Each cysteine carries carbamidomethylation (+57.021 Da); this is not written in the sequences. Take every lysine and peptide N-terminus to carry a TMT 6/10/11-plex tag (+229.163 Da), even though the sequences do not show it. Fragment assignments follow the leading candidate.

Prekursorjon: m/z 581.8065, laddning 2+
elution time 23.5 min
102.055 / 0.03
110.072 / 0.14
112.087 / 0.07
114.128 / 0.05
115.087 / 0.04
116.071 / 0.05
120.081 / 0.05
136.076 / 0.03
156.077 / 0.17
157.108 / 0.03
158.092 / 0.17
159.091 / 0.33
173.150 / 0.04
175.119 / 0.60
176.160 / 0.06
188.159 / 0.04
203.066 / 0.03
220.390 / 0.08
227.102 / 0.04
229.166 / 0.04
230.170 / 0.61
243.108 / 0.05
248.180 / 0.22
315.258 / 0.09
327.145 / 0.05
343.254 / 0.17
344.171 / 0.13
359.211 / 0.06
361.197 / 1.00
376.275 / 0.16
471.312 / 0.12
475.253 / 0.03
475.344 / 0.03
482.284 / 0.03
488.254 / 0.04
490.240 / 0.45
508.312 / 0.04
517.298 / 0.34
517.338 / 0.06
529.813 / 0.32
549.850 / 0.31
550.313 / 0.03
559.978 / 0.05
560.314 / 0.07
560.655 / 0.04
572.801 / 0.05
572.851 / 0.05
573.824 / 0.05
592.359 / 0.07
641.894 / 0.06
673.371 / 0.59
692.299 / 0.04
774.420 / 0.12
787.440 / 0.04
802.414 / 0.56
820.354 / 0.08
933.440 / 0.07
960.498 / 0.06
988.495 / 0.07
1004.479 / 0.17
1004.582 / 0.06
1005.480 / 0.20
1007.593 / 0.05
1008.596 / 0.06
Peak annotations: {"y1 +R": 175.119, "y2 +W": 361.197, "y3 +E": 490.240, "y5 +SD": 692.299, "y6 +Q": 820.354, "b1 +L": 343.254, "b2 +Q": 471.312, "b4 +SD": 673.371, "b5 +E": 802.414, "b6 +W": 988.495, "y1-H2O": 157.108, "y1-NH3": 158.092, "y2-NH3": 344.171, "a1": 315.258, "a5": 774.420, "a6": 960.498, "precursor-H2O(2+)": 572.801, "int(SD)": 203.066, "E immonium": 102.055, "R-NH3 immonium": 112.087, "W immonium": 159.091, "whole tag": 230.170}
What it could be:
- LQSDEWR (confident, 99%)
PTMs: only the fixed ones
Elemental formula: C48[13C]4H80N13[15N]O16
Calculated monoisotopic mass: 1161.5981 Da
Precursor mass error: +0.3 ppm
Cleavages seen: 5 of 6
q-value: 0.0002
From protein: TetR/AcrR family transcriptional regulator (DQK91_06220, A0A6P1ZM42)
Organism: Oceanidesulfovibrio marinus
Measured neutral mass: 1161.598 Da
Residues whose order the peaks leave open: S3-D4

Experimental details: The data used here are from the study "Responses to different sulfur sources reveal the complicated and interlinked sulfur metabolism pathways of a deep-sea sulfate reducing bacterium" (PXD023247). Species sampled: Oceanidesulfovibrio marinus. Sample details: run type: fraction series; strain: CS1; material: cells. Protein cleavage by trypsin. Which instrument and fragmentation? Q Exactive Plus and HCD.